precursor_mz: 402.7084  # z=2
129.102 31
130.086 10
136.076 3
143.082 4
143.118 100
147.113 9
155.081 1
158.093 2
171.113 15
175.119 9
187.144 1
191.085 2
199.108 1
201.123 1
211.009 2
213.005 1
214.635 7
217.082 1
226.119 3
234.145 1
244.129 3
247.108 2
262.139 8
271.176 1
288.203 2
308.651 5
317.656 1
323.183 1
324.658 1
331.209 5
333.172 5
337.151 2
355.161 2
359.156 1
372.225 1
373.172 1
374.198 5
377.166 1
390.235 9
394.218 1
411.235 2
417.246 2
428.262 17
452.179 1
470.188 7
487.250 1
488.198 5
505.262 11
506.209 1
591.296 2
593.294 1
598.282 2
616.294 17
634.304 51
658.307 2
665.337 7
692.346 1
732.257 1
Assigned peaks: 147.113 [y1 +K]; 262.139 [y2 +D]; 390.235 [y3 +K]; 505.262 [y4 +D]; 634.304 [y5 +E]; 317.656 [y5 2+]; 374.198 [y6 2+ +I]; 171.113 [b2 +GI]; 658.307 [b6]; 129.102 [y1-H2O]; 130.086 [y1-NH3]; 244.129 [y2-H2O]; 372.225 [y3-H2O]; 487.250 [y4-H2O]; 616.294 [y5-H2O]; 308.651 [y5-H2O 2+]; 143.118 [a2]; 355.161 [internal-EDK-H2O]; 359.156 [internal-DKD]; 373.172 [internal-EDK]; 488.198 [internal-EDKD]
Candidate peptides:
1. GIEDKDK (prob. 99%)
Molecular formula: C33H57N9O14; Calculated monoisotopic mass: 803.4025 Da; Precursor error: -0.3 ppm; Precursor neutral mass: 803.402 Da

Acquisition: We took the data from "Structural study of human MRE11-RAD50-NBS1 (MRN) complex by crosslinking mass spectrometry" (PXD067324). The sample was prepared from Homo sapiens. Recorded for this sample: material: purified recombinant MRN complex with ATM and DNA; strain: Expi293F (expression host); treatment: BS3 crosslinking with 80 bp dsDNA, ATP and ATM; extract: in-gel trypsin digest. The sample was digested using trypsin. Instrument | Orbitrap Exploris 480. The software merged each recognised isotope cluster into one peak at charge 1.